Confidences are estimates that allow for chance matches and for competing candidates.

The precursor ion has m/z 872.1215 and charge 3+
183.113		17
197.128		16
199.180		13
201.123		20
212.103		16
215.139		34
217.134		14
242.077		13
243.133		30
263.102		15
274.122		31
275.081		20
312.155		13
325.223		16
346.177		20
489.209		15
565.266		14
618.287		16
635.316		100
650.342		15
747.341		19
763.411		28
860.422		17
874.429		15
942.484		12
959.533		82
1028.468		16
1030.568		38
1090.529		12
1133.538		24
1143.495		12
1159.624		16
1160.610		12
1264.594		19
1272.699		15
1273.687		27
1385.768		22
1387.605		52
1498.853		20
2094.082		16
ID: LEC[Carbamidomethyl]NLTNDGVLLLEAPVKPNNYK 0.90
Modifications: carbamidomethylation on C3
Molecular formula: C115H188N30O37S
Theoretical neutral mass: 2613.3472 Da
Explained intensity: 53%
Bond coverage: 9 of 22
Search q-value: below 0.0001
Order not fixed by the main ion series: L1-E2, C3-V10, P16-V17, P19-K23
Peaks accounted for: 635.316 = y_5+, 763.411 = y_6+, 959.533 = y_8+, 1030.568 = y_9+, 1159.624 = y_10+, 1272.699 = y_11+, 1385.768 = y_12+, 1498.853 = y_13+, 243.133 = b_2+, 618.287 = y_5-NH3+, 215.139 = a_2+, 197.128 = internal-PV, 212.103 = internal-PN, 275.081 = internal-C[Carbamidomethyl]N, 325.223 = internal-PVK, 489.209 = internal-PNNY

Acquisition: This one is from Schistosoma mansoni. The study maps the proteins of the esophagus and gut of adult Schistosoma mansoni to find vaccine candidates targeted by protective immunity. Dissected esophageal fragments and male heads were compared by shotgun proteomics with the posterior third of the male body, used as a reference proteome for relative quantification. Sample details: material: male head; time: adult, 45 days after mouse infection; sex: male. Peptides were produced with trypsin as the protease.